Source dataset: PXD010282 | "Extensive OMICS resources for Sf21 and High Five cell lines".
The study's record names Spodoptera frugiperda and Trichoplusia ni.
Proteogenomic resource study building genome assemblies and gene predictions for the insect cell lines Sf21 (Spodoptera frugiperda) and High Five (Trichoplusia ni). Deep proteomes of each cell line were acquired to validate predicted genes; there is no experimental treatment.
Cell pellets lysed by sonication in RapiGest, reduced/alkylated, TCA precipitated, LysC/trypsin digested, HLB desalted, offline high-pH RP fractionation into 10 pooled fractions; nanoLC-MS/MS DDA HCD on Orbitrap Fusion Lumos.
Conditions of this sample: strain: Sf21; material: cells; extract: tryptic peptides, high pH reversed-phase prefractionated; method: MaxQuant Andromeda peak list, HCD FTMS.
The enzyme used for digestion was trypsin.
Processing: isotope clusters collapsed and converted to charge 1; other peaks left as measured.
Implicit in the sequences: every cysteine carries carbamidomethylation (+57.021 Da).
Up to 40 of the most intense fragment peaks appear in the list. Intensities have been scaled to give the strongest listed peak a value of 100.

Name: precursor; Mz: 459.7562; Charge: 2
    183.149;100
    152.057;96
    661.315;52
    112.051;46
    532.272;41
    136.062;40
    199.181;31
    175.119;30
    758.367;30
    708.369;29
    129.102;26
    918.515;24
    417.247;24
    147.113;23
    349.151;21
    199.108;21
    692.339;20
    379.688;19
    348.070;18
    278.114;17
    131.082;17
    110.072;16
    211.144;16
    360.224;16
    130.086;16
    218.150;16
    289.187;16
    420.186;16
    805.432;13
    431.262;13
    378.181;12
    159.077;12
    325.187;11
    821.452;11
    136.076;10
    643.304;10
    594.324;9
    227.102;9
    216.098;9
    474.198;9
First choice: IITNVCAK
Assignment confidence: 0.90
Mass error: -2.8 ppm | Bond coverage: 5 of 7 | Residues whose order the peaks leave open: T3-V5
What each peak is:
| m/z | ion |
|---|---|
| 129.102 | y1-H2O |
| 130.086 | y1-NH3 |
| 147.113 | y1 |
| 199.181 | a2 |
| 218.150 | y2 |
| 378.181 | y3 |
| 692.339 | y6 |
| 805.432 | y7 |
Probably co-isolated: PINYAAAAK, 2+, precursor 459.76. Ions: b2 211.144, y3 289.187, b3 325.187, y4 360.224, y5 431.262, y6 594.324, y7 708.369, y8 821.452